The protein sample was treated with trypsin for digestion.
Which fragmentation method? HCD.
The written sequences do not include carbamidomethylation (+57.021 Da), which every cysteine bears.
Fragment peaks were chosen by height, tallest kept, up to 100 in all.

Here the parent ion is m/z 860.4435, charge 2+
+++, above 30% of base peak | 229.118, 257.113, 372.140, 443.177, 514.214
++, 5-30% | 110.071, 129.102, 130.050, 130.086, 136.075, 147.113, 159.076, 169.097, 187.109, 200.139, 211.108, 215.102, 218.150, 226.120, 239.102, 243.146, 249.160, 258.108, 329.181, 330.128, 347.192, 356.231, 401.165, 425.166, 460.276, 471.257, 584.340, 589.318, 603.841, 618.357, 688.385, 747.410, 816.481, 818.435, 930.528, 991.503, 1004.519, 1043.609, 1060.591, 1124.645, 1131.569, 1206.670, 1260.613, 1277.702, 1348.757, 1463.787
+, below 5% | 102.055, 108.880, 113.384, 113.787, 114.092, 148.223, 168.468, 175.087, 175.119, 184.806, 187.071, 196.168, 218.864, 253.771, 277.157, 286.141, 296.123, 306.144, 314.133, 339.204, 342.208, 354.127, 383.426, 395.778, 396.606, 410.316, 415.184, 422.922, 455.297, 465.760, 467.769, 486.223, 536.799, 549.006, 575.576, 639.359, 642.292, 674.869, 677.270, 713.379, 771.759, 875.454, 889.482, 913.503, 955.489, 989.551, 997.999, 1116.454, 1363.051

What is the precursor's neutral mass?
M = (m/z − 1.00728) × 2 = 1718.872 Da.

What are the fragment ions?
102.055 -> imm. E | 129.102 -> y1-18 | 130.050 -> a1 | 130.086 -> y1-17 | 136.075 -> imm. Y | 147.113 -> y1 | 159.076 -> DA-28 internal | 187.071 -> DA internal | 187.109 -> VD-28 internal | 200.139 -> y2-18 | 215.102 -> VD internal | 218.150 -> y2 | 229.118 -> a2 | 239.102 -> b2-18 | 243.146 -> NK internal | 249.160 -> YL-28 internal | 257.113 -> b2 | 258.108 -> DAA internal | 277.157 -> YL internal | 286.141 -> VDA internal | 306.144 -> AAY internal | 329.181 -> y3-18 | 347.192 -> y3 | 354.127 -> b3-18 | 356.231 -> LNK internal | 372.140 -> b3 | 415.184 -> a4 | 425.166 -> b4-18 | 443.177 -> b4 | 455.297 -> LNKV internal | 460.276 -> y4 | 471.257 -> NKVE internal | 514.214 -> b5 | 589.318 -> y5 | 603.841 -> y10^2 | 639.359 -> y11^2 | 688.385 -> y6 | 816.481 -> y7 | 913.503 -> y8-17 | 930.528 -> y8 | 1043.609 -> y9 | 1131.569 -> b10 | 1206.670 -> y10 | 1260.613 -> b11 | 1277.702 -> y11 | 1348.757 -> y12 | 1463.787 -> y13

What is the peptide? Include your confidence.
* (ac)-DVDAAYLNKVELEAK (99%)

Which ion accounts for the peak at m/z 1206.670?
At m/z 1206.670 the ion is y10, which denotes the last 10 residues (YLNKVELEAK), charge 1+.

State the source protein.
Keratin, type II cytoskeletal 4 (KRT4, P19013), residues 247 to 261.

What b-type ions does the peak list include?
b2, b3, b4, b5, b10 and b11.